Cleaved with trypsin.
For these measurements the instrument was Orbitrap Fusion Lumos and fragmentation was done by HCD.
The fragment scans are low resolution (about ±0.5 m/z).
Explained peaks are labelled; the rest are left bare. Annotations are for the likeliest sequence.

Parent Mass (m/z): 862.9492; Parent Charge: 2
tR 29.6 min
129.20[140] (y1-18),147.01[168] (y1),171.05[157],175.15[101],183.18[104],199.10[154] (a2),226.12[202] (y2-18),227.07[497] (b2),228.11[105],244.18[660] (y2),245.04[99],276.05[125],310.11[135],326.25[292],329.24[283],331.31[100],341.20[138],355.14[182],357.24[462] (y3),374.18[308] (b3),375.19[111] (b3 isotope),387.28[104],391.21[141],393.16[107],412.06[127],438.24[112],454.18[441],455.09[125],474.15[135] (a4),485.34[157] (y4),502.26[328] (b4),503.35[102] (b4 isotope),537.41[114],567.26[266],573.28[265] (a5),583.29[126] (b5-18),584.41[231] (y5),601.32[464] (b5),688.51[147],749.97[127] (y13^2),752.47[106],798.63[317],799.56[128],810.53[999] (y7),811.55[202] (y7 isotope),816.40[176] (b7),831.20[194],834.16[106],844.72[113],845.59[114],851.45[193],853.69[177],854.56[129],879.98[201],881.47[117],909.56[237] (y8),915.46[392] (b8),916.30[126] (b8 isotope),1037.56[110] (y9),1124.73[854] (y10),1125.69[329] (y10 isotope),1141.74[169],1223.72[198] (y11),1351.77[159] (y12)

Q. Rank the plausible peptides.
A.
1. PEM(+15.99)QVSQVPEVQLPK (secure)

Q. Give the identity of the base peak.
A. m/z 810.53 corresponds to y7, i.e. the last 7 residues (PEVQLPK), charge 1+.

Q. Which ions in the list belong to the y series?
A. y1, y2, y3, y4, y5, y7, y8, y9, y10, y11, y12 and y13.

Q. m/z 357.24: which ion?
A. m/z 357.24 is labelled y3, which refers to the last 3 residues (LPK), charge 1+.

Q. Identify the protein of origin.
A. Periaxin (Prx, O55103), residues 708 to 722.